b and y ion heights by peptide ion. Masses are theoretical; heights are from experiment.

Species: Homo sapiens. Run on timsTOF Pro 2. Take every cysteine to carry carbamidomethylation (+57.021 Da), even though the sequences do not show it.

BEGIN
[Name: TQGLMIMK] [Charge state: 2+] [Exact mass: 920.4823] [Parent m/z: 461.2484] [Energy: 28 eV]
#m/z;相対強度;帰属
820.442;500;y7
775.384;519;b7
692.383;999;y6
635.362;302;y5
522.278;217;y4
400.219;94;b4
391.237;471;y3
287.135;94;b3
278.153;452;y2
230.114;877;b2
END

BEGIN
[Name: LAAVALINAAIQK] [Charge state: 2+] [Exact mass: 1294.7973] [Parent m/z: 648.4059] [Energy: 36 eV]
#m/z;相対強度;帰属
1182.720;196;y12
1111.683;98;y11
1040.646;241;y10
941.578;482;y9
908.556;196;b10
870.541;562;y8
837.519;437;b9
766.482;178;b8
757.457;874;y7
652.439;89;b7
644.373;749;y6
539.355;375;b6
530.330;794;y5
459.293;740;y4
426.271;178;b5
388.255;901;y3
355.234;321;b4
275.171;134;y2
256.166;999;b3
END

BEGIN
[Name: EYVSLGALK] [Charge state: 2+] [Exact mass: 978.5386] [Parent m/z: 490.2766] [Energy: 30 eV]
#m/z;相対強度;帰属
850.503;171;y8
687.440;999;y7
649.319;133;b6
592.298;84;b5
479.214;113;b4
392.182;87;b3
331.234;119;y3
293.113;122;b2
260.197;530;y2
END

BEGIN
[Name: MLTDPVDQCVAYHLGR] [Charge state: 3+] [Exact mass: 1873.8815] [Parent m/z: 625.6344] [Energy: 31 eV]
#m/z;相対強度;帰属
1218.568;99;y10
1103.542;198;y9
975.483;306;y8
900.413;207;b8
872.428;198;y15++
815.886;468;y14++
815.452;108;y7
772.355;315;b7
765.362;549;y13++
716.384;513;y6
707.848;999;y12++
659.322;387;y11++
645.347;432;y5
609.788;594;y10++
552.274;585;y9++
488.245;387;y8++
482.283;702;y4
461.206;468;b4
358.696;396;y6++
346.180;459;b3
345.224;108;y3
245.132;414;b2
232.140;576;y2
END

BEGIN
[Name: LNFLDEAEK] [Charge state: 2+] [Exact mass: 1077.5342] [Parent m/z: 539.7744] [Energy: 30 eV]
#m/z;相対強度;帰属
965.457;861;y8
851.415;999;y7
704.346;740;y6
591.262;689;y5
476.235;810;y4
375.203;534;b3
347.193;362;y3
276.155;517;y2
228.134;930;b2
END

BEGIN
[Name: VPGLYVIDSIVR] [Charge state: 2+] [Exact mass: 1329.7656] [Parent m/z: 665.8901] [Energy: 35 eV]
#m/z;相対強度;帰属
1231.704;150;y11
1134.652;347;y10
1077.630;88;y9
964.546;931;y8
944.509;285;b9
857.477;251;b8
801.483;999;y7
702.414;245;y6
629.366;68;b6
589.330;387;y5
530.297;605;b5
474.303;197;y4
367.234;170;b4
274.187;68;y2
254.150;605;b3
END

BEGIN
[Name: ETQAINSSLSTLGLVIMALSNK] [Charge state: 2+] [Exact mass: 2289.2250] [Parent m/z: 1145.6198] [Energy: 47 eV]
#m/z;相対強度;帰属
1346.771;156;y13
1158.692;359;y11
1031.500;328;b10
988.586;593;y9
944.468;172;b9
875.502;343;y8
776.433;624;y7
744.352;500;b7
663.349;437;y6
657.320;749;b6
543.277;999;b5
532.309;671;y5
461.272;562;y4
430.193;343;b4
359.156;359;b3
348.188;156;y3
END

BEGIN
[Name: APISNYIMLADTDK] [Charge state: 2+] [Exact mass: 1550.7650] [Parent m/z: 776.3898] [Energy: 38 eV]
#m/z;相対強度;帰属
1270.598;266;y11
1183.566;244;y10
1069.523;383;y9
1003.528;361;b9
906.460;287;y8
890.444;276;b8
793.376;808;y7
759.404;244;b7
662.336;287;y6
646.320;935;b6
549.251;872;y5
483.256;234;b5
478.214;808;y4
369.213;999;b4
363.187;478;y3
282.181;531;b3
262.140;213;y2
END

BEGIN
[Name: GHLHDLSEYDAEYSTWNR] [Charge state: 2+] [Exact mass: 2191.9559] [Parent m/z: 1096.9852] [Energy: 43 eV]
#m/z;相対強度;帰属
1026.464;563;y8
955.427;282;y7
826.384;692;y6
760.374;563;b7
673.342;692;b6
663.321;307;y5
576.289;999;y4
560.258;589;b5
475.241;717;y3
308.172;948;b3
END

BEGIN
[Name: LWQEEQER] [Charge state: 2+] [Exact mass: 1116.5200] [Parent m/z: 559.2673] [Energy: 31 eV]
#m/z;相対強度;帰属
1004.443;346;y7
818.364;999;y6
690.305;285;y5
561.263;188;y4
432.220;75;y3
304.162;413;y2
300.171;180;b2
END

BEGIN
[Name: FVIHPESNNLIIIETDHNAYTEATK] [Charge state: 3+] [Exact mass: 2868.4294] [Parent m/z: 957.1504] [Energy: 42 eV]
#m/z;相対強度;帰属
1255.612;250;y22++
1187.082;470;y21++
1161.082;390;b20++
1044.031;460;b18++
1038.500;270;b9
1034.490;220;y9
897.431;380;y8
783.388;280;y7
745.922;589;b13++
723.382;260;b6
690.307;549;y12++
689.380;639;b12++
576.296;619;b10++
549.288;110;y5
519.754;250;b9++
517.749;549;y9++
497.287;999;b4
448.240;240;y4
END